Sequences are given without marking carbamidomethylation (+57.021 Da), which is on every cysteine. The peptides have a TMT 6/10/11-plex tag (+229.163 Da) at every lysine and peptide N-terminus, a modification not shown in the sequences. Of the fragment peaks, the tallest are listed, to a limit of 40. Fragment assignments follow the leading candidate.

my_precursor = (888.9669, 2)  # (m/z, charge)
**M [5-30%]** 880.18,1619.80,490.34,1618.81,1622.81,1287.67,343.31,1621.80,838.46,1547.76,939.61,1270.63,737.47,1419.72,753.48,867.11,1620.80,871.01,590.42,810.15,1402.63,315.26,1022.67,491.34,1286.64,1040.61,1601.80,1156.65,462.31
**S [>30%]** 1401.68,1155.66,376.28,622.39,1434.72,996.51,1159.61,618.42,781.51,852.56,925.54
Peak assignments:
ion	m/z
b10	1401.68
b8	1155.66
y1	376.28
y3	622.39
y10	1434.72
y7	996.51
y8	1159.61
b3	618.42
b4	781.51
b5	852.56
y6	925.54
precursor-H2O++	880.18
b2	490.34
y9	1287.67
b1	343.31
y5	838.46
b6	939.61
y9-NH3	1270.63
y4	737.47
a4	753.48
a3	590.42
b10 isotope	1402.63
a1	315.26
b7-H2O	1022.67
y2	491.34
b9	1286.64
b7	1040.61
b8 isotope	1156.65
a2	462.31
Rank 1: LFQYASTDMDK
Match confidence: near certain
Modifications: only the fixed ones | Theoretical neutral mass: 1775.9170 Da | Intensity explained: 83% | Cleavages seen: 10 of 10 | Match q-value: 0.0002 | Residues the ladder does not order: none

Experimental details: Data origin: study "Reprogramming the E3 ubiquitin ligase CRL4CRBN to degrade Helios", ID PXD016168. Species of origin: Homo sapiens. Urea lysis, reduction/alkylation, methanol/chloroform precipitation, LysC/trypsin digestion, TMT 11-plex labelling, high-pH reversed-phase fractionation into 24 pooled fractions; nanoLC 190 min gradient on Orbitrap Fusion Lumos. Sample details: run type: fraction series; strain: Jurkat; material: cells; health: T-cell acute lymphoblastic leukemia cell line; time: 4 hours; tmt channels: vehicle (DMSO) x3, ALV1 1 µM, ALV2 1 µM; fraction: 9. The proteins had been digested by trypsin. Note that the data were acquired on Orbitrap Fusion Lumos with CID fragmentation. MS2 resolution: low (0.5 m/z tolerance).